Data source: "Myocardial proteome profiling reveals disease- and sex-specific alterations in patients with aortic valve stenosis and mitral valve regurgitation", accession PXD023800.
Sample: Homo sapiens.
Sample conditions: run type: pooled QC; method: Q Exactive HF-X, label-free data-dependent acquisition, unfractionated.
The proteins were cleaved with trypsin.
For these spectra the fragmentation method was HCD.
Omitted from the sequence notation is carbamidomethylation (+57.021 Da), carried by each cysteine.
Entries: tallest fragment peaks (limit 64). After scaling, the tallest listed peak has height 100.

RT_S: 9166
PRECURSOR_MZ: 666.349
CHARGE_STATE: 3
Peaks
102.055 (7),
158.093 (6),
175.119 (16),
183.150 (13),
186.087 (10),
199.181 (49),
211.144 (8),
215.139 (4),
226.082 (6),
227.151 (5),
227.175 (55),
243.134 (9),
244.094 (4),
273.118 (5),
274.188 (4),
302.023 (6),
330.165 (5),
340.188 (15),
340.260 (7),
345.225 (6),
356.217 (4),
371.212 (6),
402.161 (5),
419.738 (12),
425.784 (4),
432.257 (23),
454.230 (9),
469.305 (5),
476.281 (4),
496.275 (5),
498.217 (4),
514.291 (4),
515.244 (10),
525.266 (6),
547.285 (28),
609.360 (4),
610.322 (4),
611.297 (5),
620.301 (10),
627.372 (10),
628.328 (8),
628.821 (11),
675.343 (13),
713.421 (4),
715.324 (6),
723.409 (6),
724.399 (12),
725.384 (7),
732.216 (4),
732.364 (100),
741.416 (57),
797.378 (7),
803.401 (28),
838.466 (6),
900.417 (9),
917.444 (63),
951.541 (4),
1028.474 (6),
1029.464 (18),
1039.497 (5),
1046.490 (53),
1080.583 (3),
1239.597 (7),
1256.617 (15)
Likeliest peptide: ILIESANPLENAGQDSAVR
Estimated confidence: 0.99
Other candidates: none found
Bonds covered: 16 of 18 | Protein match: Titin (TTN, Q8WZ42) | Measured neutral mass: 1996.025 Da
Explained peaks: 102.055 [immonium E]; 158.093 [y1-NH3]; 175.119 [y1]; 183.150 [internal-PL-CO]; 186.087 [internal-AN]; 199.181 [a2]; 211.144 [internal-PL]; 215.139 [internal-IE-CO]; 226.082 [internal-EN-H2O]; 227.175 [b2]; 243.134 [internal-IE]; 244.094 [internal-EN]; 273.118 [internal-SAN]; 274.188 [y2]; 330.165 [internal-IES]; 340.188 [internal-PLE]; 340.260 [b3]; 345.225 [y3]; 356.217 [internal-LIE]; 402.161 [internal-ESAN]; 432.257 [y4]; 454.230 [internal-NPLE]; 469.305 [b4]; 525.266 [internal-PLENA]; 547.285 [y5]; 609.360 [b6-H2O]; 620.301 [y12-NH3++]; 627.372 [b6]; 628.821 [y12++]; 675.343 [y6]; 713.421 [a7]; 723.409 [b7-H2O]; 732.364 [y7]; 741.416 [b7]; 803.401 [y8]; 838.466 [b8]; 900.417 [y9-NH3]; 917.444 [y9]; 1028.474 [y10-H2O]; 1029.464 [y10-NH3]; 1046.490 [y10]; 1239.597 [y12-NH3]; 1256.617 [y12]